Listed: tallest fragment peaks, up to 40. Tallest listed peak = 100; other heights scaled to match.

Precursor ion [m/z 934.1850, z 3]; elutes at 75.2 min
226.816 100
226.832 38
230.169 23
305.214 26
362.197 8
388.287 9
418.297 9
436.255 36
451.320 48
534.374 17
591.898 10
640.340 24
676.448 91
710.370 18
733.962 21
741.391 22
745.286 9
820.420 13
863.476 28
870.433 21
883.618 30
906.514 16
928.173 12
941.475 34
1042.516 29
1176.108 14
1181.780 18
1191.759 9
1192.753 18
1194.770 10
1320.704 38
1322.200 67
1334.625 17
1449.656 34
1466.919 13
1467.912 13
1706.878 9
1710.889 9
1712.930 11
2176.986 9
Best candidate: [TMTpro]-MGFTEATYEN[Deamidated]GINALK[TMTpro]K[TMTpro] (prob. 98%)
Calculated monoisotopic mass: 2799.5299 Da; Share of listed intensity explained: 51%; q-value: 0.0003; Taxon: Bdellovibrio bacteriovorus; Observed mass: 2799.533 Da
Fragment assignments:
226.816 100 ?
226.832 38 ?
230.169 23 ?
305.214 26 whole tag
362.197 8 ?
388.287 9 ?
418.297 9 ?
436.255 36 b1
451.320 48 y1
534.374 17 y4++
591.898 10 ?
640.340 24 b3
676.448 91 y7++
710.370 18 ?
733.962 21 y8++
741.391 22 b4
745.286 9 ?
820.420 13 ?
863.476 28 ?
870.433 21 b5
883.618 30 y2
906.514 16 ?
928.173 12 precursor-H2O+++
941.475 34 b6
1042.516 29 b7
1176.108 14 ?
1181.780 18 y5
1191.759 9 ?
1192.753 18 ?
1194.770 10 ?
1320.704 38 ?
1322.200 67 ?
1334.625 17 b9
1449.656 34 b10
1466.919 13 y8
1467.912 13 y8 isotope
1706.878 9 ?
1710.889 9 ?
1712.930 11 ?
2176.986 9 ?

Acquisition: Protease for the digest: trypsin. The mass spectrometer used for acquisition was Orbitrap Fusion Lumos.